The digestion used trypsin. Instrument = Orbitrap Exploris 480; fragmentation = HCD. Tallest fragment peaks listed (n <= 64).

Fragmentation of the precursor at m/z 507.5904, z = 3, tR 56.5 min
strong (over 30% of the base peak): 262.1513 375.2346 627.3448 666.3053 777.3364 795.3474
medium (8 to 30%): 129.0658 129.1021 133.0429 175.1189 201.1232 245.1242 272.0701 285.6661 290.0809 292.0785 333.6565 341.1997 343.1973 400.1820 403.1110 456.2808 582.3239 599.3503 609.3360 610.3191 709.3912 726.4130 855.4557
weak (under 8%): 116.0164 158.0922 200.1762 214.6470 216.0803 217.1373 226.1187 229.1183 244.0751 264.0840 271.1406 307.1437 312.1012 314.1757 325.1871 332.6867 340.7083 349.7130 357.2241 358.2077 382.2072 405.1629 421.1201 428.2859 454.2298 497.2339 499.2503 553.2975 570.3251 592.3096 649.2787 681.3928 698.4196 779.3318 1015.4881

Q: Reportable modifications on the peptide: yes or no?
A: Yes. Present: carbamidomethylation on C9.

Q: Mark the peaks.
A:
| m/z | ion |
|---|---|
| 133.0429 | immonium C(cam) |
| 158.0922 | y1-17 |
| 175.1189 | y1 |
| 200.1762 | a2 |
| 201.1232 | int. IS |
| 229.1183 | int. DI |
| 245.1242 | y2-17 |
| 262.1513 | y2 |
| 264.0840 | int. C(+57.02)M-28 |
| 271.1406 | int. NGV |
| 272.0701 | int. EC(+57.02)-18 |
| 285.6661 | b5(2+) |
| 290.0809 | int. EC(+57.02) |
| 292.0785 | int. C(+57.02)M |
| 314.1757 | b6(2+) |
| 325.1871 | b3-18 |
| 333.6565 | y5(2+) |
| 343.1973 | b3 |
| 357.2241 | y3-18 |
| 358.2077 | y3-17 |
| 375.2346 | y3 |
| 400.1820 | int. DING |
| 403.1110 | int. EC(+57.02)M-18 |
| 405.1629 | int. C(+57.02)MI |
| 421.1201 | int. EC(+57.02)M |
| 428.2859 | a4 |
| 456.2808 | b4 |
| 553.2975 | b5-17 |
| 570.3251 | b5 |
| 599.3503 | a6 |
| 609.3360 | b6-18 |
| 610.3191 | b6-17 |
| 627.3448 | b6 |
| 649.2787 | y5-17 |
| 666.3053 | y5 |
| 698.4196 | a7 |
| 709.3912 | b7-17 |
| 726.4130 | b7 |
| 777.3364 | y6-18 |
| 795.3474 | y6 |
| 855.4557 | b8 |
| 1015.4881 | b9 |

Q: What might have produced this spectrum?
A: KVDINGVEC(+57.02)MISR, probability 0.99

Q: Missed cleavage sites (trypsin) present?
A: 1 in total, after K1.